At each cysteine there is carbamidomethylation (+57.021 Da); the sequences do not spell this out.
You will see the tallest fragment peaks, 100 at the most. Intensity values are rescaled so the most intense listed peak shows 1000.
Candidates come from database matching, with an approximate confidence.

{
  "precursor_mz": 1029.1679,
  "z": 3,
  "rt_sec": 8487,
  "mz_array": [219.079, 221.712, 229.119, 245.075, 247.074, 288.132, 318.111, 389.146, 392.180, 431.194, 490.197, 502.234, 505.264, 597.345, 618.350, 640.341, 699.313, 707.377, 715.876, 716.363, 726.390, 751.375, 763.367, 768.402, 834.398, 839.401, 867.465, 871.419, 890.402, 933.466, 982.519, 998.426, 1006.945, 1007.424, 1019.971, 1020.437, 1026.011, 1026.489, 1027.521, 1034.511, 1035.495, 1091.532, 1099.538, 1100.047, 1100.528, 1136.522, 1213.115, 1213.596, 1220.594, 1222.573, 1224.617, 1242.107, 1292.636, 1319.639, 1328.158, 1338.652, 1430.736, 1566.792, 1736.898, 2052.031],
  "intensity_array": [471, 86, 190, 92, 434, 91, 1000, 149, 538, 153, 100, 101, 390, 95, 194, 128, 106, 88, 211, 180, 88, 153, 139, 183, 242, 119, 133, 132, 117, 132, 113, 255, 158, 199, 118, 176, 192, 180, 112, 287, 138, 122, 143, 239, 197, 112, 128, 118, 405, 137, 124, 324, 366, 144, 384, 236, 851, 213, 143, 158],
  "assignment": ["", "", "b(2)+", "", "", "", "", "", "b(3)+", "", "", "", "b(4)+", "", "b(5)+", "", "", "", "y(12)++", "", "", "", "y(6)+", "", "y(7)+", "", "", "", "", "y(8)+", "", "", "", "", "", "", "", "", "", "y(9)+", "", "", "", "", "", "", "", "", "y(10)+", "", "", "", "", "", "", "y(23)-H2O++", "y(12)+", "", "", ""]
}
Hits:
- DLYLISQMDSDQFVPIWTVANMEEIK	highly likely, 90%
Modifications: none
Formula: C139H213N31O44S2
Monoisotopic mass: 3084.4824 Da
Cleavages seen: 10 of 25
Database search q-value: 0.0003
Species: Cricetulus griseus
Residues the ladder does not order: D1-L2, S6-V14, P15-I16, N21-K26

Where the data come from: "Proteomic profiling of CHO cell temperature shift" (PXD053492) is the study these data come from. Derived from Cricetulus griseus. The sample: strain: CHO-K1 (monoclonal antibody producing); material: cells; medium: SFM-II; treatment: temperature shift to 31 °C. enzyme=trypsin. Recorded with HCD fragmentation (instrument: Orbitrap Eclipse).